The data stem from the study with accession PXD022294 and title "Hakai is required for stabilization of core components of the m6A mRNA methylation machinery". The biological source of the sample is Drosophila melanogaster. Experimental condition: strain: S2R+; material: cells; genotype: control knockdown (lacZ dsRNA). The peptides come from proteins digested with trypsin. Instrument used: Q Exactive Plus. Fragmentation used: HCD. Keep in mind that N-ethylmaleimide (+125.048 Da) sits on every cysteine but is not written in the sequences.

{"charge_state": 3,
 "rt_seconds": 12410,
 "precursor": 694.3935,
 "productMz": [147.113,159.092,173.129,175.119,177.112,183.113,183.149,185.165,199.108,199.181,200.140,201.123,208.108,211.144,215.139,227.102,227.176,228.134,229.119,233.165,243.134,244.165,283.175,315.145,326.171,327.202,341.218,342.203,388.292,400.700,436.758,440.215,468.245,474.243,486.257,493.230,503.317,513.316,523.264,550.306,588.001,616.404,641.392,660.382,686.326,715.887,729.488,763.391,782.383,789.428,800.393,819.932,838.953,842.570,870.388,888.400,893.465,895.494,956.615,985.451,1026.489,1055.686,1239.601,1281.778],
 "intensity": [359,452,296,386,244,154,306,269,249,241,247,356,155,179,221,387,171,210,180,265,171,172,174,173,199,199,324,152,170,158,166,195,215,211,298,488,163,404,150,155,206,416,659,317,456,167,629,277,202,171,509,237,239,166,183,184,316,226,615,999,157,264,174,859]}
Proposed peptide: unidentified